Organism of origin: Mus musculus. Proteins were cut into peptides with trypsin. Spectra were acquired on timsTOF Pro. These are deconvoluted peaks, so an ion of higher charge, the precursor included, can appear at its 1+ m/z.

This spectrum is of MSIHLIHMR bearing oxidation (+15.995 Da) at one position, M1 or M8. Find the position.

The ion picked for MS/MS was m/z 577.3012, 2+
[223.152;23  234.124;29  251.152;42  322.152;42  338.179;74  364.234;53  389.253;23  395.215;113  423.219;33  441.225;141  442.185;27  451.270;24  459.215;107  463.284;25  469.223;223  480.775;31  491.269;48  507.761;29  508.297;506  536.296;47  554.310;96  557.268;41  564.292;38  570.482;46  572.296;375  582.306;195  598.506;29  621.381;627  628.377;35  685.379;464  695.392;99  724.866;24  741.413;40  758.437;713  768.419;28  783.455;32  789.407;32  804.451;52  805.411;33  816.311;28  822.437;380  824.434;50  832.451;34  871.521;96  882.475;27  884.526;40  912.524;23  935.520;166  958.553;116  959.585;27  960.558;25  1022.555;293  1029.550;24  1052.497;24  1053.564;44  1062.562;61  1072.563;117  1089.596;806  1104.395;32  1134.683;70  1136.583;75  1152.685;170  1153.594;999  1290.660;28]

A fit to y4 at 572.296, y5 at 685.379 and y6 at 822.437 is obtained with M8 and not with M1. Assigned site M8: MSIHLIHM[Oxidation]R.

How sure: very strong
Marked peaks: 1153.594 precursor, 758.437 y6-CH4SO, 621.381 y5-CH4SO, 508.297 y4-CH4SO, 685.379 y5, 822.437 y6, 572.296 y4, 1022.555 y8, 469.223 b4, 582.306 b5, 935.520 y7, 441.225 a4, 958.553 y8-CH4SO, 395.215 y3-CH4SO, 459.215 y3, 695.392 b6, 554.310 a5, 871.521 y7-CH4SO, 364.234 IHL internal, 804.451 a7, 322.152 y2, 564.292 b5-H2O, 832.451 b7, 805.411 y6-NH3, 442.185 y3-NH3